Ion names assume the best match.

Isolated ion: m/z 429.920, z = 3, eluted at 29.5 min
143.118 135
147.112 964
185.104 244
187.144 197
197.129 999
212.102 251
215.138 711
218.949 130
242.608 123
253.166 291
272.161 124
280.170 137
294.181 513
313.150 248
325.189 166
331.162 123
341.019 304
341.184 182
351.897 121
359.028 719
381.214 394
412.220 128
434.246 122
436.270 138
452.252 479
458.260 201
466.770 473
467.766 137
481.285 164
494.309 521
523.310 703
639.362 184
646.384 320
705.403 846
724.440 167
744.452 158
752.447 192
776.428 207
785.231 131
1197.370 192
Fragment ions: 147.11 is y1, 294.18 is y2, 381.21 is y3, 452.25 is y4, 776.43 is y7, 466.77 is y8++, 523.31 is y9++, 434.25 is y4-H2O, 458.26 is y8-NH3++, 494.31 is b4-H2O, 705.40 is b6-H2O, 215.14 is a2, 212.10 is internal PN, 272.16 is internal IAS, 325.19 is internal PNI, 481.29 is internal IRPN
First choice: EIIRPNIASFK
ID confidence: 99%
Formula: C59H98N16O16
Calculated monoisotopic mass: 1286.7347 Da
Share of listed intensity explained: 55%
Bonds covered: 7 of 10

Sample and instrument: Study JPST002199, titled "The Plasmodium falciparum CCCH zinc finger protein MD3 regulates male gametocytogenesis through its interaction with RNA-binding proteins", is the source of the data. Experimental condition: organism: Plasmodium falciparum. Enzymatic digestion was performed using trypsin. Tandem mass spectra were obtained by HCD.